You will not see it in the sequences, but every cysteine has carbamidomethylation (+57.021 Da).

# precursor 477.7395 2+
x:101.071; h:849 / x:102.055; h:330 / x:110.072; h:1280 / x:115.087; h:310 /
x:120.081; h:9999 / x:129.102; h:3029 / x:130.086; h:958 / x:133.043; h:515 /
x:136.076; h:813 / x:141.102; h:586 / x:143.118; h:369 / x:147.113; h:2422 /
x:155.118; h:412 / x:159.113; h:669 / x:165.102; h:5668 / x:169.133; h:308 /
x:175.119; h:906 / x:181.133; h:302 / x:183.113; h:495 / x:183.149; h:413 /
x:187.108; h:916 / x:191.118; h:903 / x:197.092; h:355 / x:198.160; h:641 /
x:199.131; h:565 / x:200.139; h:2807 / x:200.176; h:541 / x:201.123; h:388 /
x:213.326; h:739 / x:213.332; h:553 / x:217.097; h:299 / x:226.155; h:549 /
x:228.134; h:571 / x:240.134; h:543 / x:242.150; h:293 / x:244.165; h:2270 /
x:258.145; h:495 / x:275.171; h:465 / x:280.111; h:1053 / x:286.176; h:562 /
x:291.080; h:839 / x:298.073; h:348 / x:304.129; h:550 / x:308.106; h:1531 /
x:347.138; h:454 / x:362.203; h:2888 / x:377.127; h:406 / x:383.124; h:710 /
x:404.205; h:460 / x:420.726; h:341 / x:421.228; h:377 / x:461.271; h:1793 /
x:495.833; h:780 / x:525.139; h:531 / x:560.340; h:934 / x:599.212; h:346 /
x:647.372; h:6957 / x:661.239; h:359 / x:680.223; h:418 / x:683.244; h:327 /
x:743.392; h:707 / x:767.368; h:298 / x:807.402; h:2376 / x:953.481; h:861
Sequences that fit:
1. FCSVVSQK [0.99]
Modifications: only the fixed ones | Molecular formula: C41H67N11O13S | Calculated mass: 953.4641 Da | Error: +0.4 ppm | Bonds covered: 7 of 7 | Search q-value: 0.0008 | Neutral mass: 953.464 Da
Annotation: 120.081 -> Imm-F; 647.372 -> y6; 129.102 -> y1-H2O; 362.203 -> y3; 147.113 -> y1; 807.402 -> y7; 461.271 -> y4; 308.106 -> b2; 280.111 -> a2; 130.086 -> y1-NH3; 560.340 -> y5; 187.108 -> internal SV; 101.071 -> Imm-Q; 159.113 -> internal SV-CO; 286.176 -> internal SVV; 133.043 -> Imm-C(cam); 258.145 -> y2-NH3; 275.171 -> y2; 404.205 -> y7 2+; 347.138 -> internal CSV; 377.127 -> b3-H2O

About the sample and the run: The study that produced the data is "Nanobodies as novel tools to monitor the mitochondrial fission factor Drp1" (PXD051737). The sample material stems from Homo sapiens. Sample conditions: strain: U2OS; material: cell lysate pull-down (bound fraction); extract: nanotrap immunoprecipitation. Cleavage enzyme: trypsin. The peptides were measured on Q Exactive HF. These are deconvoluted peaks, so an ion of higher charge, the precursor included, can appear at its 1+ m/z.